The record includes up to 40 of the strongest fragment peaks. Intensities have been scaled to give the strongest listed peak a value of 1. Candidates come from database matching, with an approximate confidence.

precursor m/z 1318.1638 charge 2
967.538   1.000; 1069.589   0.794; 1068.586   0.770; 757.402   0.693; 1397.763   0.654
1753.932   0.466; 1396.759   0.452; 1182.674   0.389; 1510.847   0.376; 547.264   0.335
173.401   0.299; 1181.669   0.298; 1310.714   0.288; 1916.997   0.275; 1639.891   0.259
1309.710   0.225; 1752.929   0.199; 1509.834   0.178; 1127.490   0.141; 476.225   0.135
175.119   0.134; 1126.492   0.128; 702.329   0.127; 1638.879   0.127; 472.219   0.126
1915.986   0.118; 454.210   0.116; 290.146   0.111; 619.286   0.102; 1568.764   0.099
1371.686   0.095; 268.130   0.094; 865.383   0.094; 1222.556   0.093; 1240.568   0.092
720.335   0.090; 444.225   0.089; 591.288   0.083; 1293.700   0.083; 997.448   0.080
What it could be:
1) SPTWFTYNELSQITPLPIAWDR, 99%
Modifications: none
Elemental formula: C124H179N29O35
Calculated mass: 2634.3118 Da
Mass error: +0.5 ppm
Matched intensity: 74%
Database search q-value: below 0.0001
Protein match: Periplasmic oligopeptide-binding protein (oppA, A0A0D8FXN5)
Residues: 193-214
Organism: Ferrimicrobium acidiphilum
Observed mass: 2634.313 Da
Order taken from the database: S1-W4, S11-Q12, P15-L16, P17-I18
Assignments: y8 (967.538); y9 isotope (1069.589); y9 (1068.586); y6 (757.402); y12 isotope (1397.763); y12 (1396.759); y10 isotope (1182.674); y4 (547.264); y10 (1181.669); y15 (1752.929); y13 (1509.834); b9 isotope (1127.490); y3 (476.225); y1 (175.119); b9 (1126.492); b6-H2O (702.329); y14 (1638.879); b4 (472.219); y16 (1915.986); b4-H2O (454.210); y2 (290.146); b5 (619.286); b3-H2O (268.130); b7-H2O (865.383); b10-NH3 (1222.556); b6 (720.335); a4 (444.225); b8 (997.448)

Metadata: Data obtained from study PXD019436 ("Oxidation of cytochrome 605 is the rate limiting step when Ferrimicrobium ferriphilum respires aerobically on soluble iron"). organism=Ferrimicrobium acidiphilum DSM 19497. Sample details: run type: fraction series; strain: DSM 19497; material: cells; fraction: basic reverse phase fraction 05. enzyme=trypsin. Run on Orbitrap Fusion, fragmented with HCD.